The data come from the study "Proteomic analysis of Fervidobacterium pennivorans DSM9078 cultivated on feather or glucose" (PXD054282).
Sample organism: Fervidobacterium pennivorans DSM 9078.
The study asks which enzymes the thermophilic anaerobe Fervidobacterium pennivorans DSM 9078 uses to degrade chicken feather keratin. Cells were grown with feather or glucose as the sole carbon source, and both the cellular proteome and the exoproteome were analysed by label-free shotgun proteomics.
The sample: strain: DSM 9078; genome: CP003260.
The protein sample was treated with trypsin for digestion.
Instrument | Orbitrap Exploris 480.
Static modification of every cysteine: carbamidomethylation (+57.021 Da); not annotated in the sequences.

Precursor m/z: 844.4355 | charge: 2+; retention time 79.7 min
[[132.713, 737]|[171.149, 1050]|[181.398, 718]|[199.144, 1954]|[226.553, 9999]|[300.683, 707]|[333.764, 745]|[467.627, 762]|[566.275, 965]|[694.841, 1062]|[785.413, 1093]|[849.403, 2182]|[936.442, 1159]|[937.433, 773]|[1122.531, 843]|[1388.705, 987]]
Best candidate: VVTPGLANSPWPM(+15.99)FR (highly likely, 90%)
PTMs: oxidation on M13 | Elemental formula: C78H118N20O20S | Backbone bonds with an ion: 5 of 14 | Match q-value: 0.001 | Cleavage: one end was not made by the enzyme | Residues whose order the peaks leave open: P4-N8, P10-W11, P12-R15
Fragment assignments:
[[132.713, 737] (none)|[171.149, 1050] (a2+)|[181.398, 718] (none)|[199.144, 1954] (b2+)|[226.553, 9999] (none)|[300.683, 707] (none)|[333.764, 745] (none)|[467.627, 762] (none)|[566.275, 965] (y4+)|[694.841, 1062] (y12++)|[785.413, 1093] (y6-CH4SO+)|[849.403, 2182] (y6+)|[936.442, 1159] (y7+)|[937.433, 773] (none)|[1122.531, 843] (none)|[1388.705, 987] (none)]